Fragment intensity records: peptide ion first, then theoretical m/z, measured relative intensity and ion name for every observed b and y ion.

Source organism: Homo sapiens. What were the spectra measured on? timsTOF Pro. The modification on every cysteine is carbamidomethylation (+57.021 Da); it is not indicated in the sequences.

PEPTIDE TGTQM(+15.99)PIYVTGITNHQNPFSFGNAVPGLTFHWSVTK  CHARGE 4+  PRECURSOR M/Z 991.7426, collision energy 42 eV
260.124 44 b3
388.183 49 b4
503.261 53 y8++
535.218 53 b5
620.340 22 y5
636.840 100 y11++
686.375 79 y12++
745.355 41 b7
757.399 60 y6
879.928 67 b16++
908.418 44 b8
936.949 87 b17++
1005.515 46 y8
1007.487 26 b9
1059.010 39 b19++
1102.526 40 b20++
1118.599 23 y9
1175.621 50 y10
1261.592 17 b23++
1272.674 43 y11
1297.111 20 b24++
1346.645 35 b25++
1442.779 8 y13

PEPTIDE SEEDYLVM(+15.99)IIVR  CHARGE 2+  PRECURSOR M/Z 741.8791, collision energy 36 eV
217.082 14 b2
274.187 36 y2
346.124 18 b3
387.271 41 y3
461.151 14 b4
500.355 29 y4
624.215 31 b5
647.391 23 y5
737.299 29 b6
746.459 100 y6
836.367 5 b7
859.543 40 y7
983.403 10 b8
1022.607 21 y8
1137.634 26 y9
1266.676 11 y10

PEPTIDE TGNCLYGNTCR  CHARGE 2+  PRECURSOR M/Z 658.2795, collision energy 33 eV
273.119 29 b3
436.197 26 y3
546.234 61 b5
607.262 44 y5
770.325 87 y6
883.409 11 y7
1043.440 100 y8